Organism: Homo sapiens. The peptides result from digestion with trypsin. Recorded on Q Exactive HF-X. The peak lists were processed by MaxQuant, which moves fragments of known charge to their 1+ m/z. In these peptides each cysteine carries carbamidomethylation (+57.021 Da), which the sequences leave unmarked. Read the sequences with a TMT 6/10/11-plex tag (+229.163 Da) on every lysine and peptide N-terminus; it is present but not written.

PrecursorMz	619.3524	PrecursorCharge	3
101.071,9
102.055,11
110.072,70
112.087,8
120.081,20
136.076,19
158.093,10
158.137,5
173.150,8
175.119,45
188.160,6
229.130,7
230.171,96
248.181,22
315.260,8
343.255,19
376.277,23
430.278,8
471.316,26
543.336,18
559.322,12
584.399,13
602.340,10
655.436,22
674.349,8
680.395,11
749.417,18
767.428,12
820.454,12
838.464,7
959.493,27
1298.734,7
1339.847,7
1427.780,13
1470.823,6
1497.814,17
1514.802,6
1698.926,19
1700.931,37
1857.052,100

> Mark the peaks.
175.119,y1 +R
430.278,y4 +AIA
559.322,y5 +E
674.349,y6 +D
959.493,y8 +ER
343.255,b1 +L
471.316,b2 +Q
584.399,b3 +L
655.436,b4 +A
1497.814,b11
749.417,b11 2+
158.093,y1-NH3
229.130,y2-NH3
315.260,a1
101.071,immonium Q
102.055,immonium E
112.087,immonium R-NH3
230.171,whole tag

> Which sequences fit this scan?
LQLAIEERDEAIAR, very strong

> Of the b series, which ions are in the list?
b1, b2, b3, b4 and b11.